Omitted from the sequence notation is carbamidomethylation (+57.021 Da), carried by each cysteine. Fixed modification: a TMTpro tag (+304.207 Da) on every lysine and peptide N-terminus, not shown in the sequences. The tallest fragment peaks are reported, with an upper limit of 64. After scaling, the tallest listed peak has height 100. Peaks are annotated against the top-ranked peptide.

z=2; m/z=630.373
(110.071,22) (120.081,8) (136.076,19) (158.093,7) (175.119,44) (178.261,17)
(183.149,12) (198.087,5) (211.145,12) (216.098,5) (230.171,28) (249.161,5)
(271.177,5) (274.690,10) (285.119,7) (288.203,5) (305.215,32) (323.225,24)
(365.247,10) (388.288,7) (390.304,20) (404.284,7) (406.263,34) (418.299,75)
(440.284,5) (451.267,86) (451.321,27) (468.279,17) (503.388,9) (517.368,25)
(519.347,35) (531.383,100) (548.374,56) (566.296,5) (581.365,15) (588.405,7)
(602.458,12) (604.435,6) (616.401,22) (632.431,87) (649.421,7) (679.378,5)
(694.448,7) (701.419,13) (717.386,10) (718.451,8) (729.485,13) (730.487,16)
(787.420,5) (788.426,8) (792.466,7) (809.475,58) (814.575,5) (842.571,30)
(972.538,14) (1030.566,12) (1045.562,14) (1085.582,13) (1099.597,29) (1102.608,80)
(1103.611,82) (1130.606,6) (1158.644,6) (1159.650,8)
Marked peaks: 451.267 (y3), 809.475 (b4), 175.119 (y1), 305.215 (intact tag), 136.076 (imm(Y)), 468.279 (b1), 581.365 (b2), 972.538 (b5), 694.448 (b3), 792.466 (y6), 158.093 (y1-17), 566.296 (y4), 288.203 (y2), 271.177 (y2-17), 440.284 (a1), 679.378 (y5)
Suggested sequence: YILDYLR
How sure: 0.99
Molecular formula: C54[13C]7H95N11[15N]2O15 | Monoisotopic mass: 1258.7246 Da | Intensity explained: 24% | Cleavages seen: 6 of 6 | Observed mass: 1258.731 Da

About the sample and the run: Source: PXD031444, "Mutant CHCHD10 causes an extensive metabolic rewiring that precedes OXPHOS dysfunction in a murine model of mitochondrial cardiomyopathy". In terms of species, the sample is from Mus musculus. Sample conditions: material: heart. Digestion enzyme: trypsin. Spectra from Orbitrap Fusion Lumos, fragmentation method HCD.